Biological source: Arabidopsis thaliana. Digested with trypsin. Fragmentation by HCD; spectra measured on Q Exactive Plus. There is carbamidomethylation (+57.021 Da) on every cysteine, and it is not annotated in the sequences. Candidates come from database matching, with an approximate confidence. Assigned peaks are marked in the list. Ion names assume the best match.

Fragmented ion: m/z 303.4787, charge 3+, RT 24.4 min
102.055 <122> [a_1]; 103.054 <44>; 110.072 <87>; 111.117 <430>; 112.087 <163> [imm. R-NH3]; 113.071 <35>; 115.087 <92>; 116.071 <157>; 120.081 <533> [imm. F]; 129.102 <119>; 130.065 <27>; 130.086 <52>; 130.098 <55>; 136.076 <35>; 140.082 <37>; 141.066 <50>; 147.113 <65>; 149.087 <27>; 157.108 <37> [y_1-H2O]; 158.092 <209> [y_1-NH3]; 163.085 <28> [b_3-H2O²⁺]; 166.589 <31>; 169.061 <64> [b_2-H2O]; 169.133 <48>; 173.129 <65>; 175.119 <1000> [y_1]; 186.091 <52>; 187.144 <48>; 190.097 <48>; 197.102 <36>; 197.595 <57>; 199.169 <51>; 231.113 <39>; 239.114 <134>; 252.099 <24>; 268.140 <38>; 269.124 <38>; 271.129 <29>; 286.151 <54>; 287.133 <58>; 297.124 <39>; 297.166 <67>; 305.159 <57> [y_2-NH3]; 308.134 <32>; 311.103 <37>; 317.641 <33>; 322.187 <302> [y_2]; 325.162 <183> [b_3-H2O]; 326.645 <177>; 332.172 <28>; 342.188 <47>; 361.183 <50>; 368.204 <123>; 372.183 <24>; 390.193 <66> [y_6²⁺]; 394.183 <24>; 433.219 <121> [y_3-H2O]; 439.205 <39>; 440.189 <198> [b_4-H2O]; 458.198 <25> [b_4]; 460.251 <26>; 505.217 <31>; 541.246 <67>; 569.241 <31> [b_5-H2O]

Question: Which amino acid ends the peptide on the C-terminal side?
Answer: Arginine, i.e. R.

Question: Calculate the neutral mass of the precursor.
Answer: The expression (m/z − 1.00728) × 3 evaluates to 907.414 Da.

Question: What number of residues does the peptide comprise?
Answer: It has 7 residues.

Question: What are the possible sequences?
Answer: EGRDEFR, 0.95